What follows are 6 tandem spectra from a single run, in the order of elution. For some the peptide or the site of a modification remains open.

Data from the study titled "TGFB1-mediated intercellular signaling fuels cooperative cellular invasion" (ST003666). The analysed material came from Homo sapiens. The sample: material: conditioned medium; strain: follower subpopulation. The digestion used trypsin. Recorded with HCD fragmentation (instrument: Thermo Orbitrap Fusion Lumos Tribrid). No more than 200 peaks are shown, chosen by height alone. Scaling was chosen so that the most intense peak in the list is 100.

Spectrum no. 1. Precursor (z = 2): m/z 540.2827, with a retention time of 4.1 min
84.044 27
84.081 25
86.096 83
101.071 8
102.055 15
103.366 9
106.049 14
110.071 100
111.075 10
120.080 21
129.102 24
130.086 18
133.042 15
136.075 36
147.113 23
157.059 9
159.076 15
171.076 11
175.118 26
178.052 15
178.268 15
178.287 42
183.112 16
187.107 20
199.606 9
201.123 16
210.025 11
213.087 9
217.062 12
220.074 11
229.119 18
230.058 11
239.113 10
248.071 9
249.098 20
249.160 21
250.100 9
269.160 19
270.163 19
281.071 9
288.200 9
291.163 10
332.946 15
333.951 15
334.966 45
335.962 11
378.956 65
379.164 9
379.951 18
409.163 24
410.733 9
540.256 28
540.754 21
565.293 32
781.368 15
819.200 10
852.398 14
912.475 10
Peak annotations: no assignments
Leading candidate: unknown
Neutral mass: 1078.551 Da

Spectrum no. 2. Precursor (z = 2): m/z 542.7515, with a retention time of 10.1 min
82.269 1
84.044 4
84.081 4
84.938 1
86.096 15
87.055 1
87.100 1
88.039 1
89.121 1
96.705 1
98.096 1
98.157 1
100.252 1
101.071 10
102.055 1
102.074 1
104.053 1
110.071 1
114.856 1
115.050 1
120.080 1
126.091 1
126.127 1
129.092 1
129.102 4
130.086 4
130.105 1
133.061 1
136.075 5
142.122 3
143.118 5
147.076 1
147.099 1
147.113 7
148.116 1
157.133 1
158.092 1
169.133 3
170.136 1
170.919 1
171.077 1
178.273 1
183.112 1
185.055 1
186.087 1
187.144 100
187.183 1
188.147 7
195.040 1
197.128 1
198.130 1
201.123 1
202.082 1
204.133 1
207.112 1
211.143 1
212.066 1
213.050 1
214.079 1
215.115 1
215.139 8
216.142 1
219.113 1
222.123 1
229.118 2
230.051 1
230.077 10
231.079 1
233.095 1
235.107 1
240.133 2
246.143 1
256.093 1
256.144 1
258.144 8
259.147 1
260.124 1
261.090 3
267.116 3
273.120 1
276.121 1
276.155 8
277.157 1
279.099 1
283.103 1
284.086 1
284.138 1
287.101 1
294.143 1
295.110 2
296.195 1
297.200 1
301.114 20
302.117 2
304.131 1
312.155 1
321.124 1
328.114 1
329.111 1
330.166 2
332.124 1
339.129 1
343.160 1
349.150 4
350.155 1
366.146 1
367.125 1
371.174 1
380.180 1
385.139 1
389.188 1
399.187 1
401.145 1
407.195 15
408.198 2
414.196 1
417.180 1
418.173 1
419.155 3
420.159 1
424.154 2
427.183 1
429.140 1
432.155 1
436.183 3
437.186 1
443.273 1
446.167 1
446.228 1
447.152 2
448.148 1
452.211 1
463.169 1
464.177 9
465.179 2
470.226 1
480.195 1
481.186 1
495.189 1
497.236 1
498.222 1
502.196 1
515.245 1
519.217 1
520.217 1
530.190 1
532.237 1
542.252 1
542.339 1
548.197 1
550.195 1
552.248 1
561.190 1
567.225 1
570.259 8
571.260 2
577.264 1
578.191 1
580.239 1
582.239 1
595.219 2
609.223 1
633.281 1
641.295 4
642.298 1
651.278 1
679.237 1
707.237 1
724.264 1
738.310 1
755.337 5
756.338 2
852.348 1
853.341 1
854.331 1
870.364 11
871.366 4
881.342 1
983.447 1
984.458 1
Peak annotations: no assignments
Leading candidate: no peptide assigned
Neutral mass: 1083.488 Da

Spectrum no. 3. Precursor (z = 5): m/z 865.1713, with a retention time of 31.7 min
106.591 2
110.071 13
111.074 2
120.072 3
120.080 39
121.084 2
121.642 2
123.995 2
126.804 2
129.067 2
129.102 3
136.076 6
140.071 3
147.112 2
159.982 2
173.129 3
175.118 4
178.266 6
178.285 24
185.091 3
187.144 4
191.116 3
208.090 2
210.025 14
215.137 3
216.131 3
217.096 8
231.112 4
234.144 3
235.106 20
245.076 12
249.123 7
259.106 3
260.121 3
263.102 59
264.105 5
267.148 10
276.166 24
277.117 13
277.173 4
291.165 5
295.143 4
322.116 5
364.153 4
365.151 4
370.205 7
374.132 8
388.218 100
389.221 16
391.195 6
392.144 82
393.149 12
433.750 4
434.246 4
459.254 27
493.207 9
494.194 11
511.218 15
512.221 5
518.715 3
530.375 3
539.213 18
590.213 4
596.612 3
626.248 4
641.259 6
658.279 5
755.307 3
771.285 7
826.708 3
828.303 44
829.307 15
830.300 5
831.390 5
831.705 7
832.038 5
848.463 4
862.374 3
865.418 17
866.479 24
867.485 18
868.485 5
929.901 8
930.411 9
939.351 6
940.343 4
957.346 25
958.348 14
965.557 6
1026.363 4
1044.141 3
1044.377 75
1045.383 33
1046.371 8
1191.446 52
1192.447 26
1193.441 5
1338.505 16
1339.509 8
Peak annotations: no assignments
Leading candidate: not identified
Neutral mass: 4320.820 Da

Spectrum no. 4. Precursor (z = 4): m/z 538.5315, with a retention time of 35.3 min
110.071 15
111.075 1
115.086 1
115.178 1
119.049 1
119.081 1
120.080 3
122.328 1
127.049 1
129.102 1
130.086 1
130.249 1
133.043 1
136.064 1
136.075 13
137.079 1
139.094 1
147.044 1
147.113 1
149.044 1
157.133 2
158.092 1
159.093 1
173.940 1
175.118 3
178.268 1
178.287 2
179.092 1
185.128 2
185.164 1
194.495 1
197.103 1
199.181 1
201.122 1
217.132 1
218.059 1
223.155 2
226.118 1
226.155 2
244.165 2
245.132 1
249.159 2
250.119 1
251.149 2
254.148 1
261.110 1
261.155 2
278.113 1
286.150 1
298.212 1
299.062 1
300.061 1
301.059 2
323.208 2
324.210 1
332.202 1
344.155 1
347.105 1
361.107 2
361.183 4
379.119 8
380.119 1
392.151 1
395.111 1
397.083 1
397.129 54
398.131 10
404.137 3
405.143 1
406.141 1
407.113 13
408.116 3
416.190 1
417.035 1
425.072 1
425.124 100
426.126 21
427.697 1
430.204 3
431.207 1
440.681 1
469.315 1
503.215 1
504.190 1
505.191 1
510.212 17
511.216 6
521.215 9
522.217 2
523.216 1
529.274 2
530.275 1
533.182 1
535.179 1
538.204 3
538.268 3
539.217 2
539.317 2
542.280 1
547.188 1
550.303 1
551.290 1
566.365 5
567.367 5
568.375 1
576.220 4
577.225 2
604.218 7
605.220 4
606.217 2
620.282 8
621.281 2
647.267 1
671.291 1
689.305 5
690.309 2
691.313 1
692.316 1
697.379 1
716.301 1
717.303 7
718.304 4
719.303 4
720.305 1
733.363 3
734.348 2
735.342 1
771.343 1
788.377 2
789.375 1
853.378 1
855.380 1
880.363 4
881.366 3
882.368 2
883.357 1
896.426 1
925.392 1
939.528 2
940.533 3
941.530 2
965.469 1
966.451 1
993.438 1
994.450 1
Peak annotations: no assignments
Leading candidate: unidentified
Neutral mass: 2150.097 Da

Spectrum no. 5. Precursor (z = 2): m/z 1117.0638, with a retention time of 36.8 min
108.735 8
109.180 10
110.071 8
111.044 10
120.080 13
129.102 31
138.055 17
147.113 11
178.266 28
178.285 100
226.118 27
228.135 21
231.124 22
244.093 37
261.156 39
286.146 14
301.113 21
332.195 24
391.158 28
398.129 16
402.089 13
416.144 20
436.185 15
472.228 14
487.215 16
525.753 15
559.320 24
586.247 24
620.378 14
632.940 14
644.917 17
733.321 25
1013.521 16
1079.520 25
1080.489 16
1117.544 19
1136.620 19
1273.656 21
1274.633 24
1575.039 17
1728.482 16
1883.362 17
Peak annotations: 110.07 immonium H; 120.08 immonium F; 129.10 y1-H2O; 147.11 y1; 244.09 b3; 261.16 y2; 301.11 b4; 332.20 y3; 391.16 FEN internal; 398.13 b5-H2O; 416.14 b5; 472.23 b10-NH3^2; 559.32 y5; 586.25 b7; 733.32 b8; 1079.52 b11-H2O; 1273.66 y11
Leading candidate: DGAGDVAFVKHSTIFENLANK
Conf.: 99%
Backbone bonds with an ion: 10 of 20; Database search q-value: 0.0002; Neutral mass: 2232.113 Da; Residues whose order the peaks leave open: D1-A3, V6-A7, V9-K10, H11-E16, N17-L18

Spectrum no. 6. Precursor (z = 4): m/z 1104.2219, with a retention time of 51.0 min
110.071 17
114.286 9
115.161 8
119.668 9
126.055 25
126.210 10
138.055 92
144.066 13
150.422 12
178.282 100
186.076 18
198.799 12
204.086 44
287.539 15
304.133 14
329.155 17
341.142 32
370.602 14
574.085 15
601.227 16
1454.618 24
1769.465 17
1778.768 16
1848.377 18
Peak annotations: no assignments
Leading candidate: not identified
Neutral mass: 4412.858 Da